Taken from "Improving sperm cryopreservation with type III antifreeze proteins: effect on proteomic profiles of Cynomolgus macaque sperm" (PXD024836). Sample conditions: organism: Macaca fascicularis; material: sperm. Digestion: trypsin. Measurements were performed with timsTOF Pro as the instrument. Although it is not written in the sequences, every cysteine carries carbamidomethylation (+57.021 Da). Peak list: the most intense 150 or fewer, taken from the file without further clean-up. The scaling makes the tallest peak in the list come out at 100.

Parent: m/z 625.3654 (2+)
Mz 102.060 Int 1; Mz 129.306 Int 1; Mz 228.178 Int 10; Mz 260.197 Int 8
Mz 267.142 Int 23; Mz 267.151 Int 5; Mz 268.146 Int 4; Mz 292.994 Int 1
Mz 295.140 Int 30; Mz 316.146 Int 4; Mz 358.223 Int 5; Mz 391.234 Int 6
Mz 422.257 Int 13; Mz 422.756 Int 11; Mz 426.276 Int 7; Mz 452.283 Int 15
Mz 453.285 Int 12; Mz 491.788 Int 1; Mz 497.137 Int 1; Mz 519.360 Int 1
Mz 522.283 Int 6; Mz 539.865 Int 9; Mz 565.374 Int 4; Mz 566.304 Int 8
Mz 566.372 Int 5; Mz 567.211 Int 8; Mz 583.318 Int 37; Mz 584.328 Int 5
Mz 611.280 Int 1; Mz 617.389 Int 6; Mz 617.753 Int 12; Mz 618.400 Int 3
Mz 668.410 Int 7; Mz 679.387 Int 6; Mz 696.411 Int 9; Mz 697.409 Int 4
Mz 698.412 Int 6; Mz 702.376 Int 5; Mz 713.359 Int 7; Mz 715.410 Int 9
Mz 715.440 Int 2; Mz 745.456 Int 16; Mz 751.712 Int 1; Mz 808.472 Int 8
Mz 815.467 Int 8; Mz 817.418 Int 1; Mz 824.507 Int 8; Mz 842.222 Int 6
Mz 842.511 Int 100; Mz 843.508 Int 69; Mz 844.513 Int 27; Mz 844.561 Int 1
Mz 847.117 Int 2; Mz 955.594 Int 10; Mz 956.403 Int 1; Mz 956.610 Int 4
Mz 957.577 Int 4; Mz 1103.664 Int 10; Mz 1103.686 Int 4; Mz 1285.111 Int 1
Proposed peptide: FFIPQLIMIK, probability 99%
PTMs: none; Monoisotopic mass: 1248.7304 Da; Mass error: -11.3 ppm; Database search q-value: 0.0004; Precursor neutral mass: 1248.716 Da; Stretches of unproven order: Q5-I7, I9-K10
Labelled peaks:
260.197,y2
267.151,a2
295.140,b2
391.234,y3
452.283,int. IPQL
583.318,int. PQLIM
745.456,y6
842.511,y7
843.508,y7 iso1
844.513,y7 iso2
955.594,y8